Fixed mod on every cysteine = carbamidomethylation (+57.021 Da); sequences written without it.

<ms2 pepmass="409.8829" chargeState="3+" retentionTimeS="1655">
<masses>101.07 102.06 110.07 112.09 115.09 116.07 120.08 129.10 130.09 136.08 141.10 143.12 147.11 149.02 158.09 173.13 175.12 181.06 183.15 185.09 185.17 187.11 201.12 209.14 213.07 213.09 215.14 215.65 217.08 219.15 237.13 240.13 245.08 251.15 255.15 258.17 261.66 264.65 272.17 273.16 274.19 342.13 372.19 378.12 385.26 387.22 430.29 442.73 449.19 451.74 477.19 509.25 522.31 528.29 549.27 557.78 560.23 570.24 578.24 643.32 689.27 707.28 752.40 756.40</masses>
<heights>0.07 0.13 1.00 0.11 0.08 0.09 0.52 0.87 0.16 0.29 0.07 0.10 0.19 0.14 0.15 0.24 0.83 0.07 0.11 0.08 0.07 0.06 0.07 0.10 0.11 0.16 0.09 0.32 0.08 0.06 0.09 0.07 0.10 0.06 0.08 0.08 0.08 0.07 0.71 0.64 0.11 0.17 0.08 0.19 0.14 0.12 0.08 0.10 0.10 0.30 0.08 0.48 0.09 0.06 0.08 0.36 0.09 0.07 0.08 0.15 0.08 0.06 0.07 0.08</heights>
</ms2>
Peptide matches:
  IPDEIN[+0.9840]DRVR (confidence 0.99)
Modified residues: deamidation on N6 | Chemical formula: C51H86N16O19 | Monoisotopic mass: 1226.6255 Da | Precursor error: +1.1 ppm | Cleavages seen: 8 of 9 | Protein match: Programmed cell death protein 10 (PDCD10, Q9BUL8) | Position in protein: 117-126 | Protein's organism: Homo sapiens | Neutral mass: 1226.627 Da
Assignments: 102.06 = E immonium; 112.09 = R-NH3 immonium; 158.09 = y1-NH3; 175.12 = y1; 183.15 = a2; 215.65 = y3^2; 264.65 = y4-NH3^2; 273.16 = y4^2; 274.19 = y2; 342.13 = internal PDE; 372.19 = y9^3; 387.22 = y6^2; 430.29 = y3; 442.73 = y7-H2O^2; 451.74 = y7^2; 509.25 = y8^2; 528.29 = y4-NH3; 549.27 = y9-NH3^2; 557.78 = y9^2; 570.24 = internal PDEIN[+0.9840]; 643.32 = y5-NH3; 756.40 = y6-NH3

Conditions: Species sampled: Homo sapiens. Cells fractionated into secreted, cytoplasmic and nuclear fractions; proteins digested for bottom-up data-dependent LC-MS/MS on a Q Exactive Orbitrap; MaxQuant label-free quantification. Sample details: material: primary fibroblasts; treatment: untreated control; extract: cytoplasmic fraction; method: LC-MS/MS data-dependent, Q Exactive, label-free. The proteins had been digested by trypsin. MS/MS fragmentation: HCD.